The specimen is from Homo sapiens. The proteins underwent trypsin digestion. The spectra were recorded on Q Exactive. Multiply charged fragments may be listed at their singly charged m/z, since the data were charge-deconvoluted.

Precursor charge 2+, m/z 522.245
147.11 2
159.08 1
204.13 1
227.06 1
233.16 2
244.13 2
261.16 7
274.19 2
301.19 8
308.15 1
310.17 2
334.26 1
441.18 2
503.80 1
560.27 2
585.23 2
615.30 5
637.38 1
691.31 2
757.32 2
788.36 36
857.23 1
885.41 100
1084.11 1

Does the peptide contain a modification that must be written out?
No, none.

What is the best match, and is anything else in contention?
SAPPMDGSPGK
Match confidence: very strong

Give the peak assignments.
- 147.11: y1
- 159.08: b2
- 204.13: y2
- 301.19: y3
- 441.18: internal-PPMD
- 560.27: y6
- 585.23: internal-PPMDGS
- 691.31: y7
- 788.36: y8
- 885.41: y9

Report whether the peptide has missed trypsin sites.
None present.

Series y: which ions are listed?
y1, y2, y3, y6, y7, y8 and y9.

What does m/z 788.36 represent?
The peak at m/z 788.36 is y8: the last 8 residues (PMDGSPGK), charge 1+.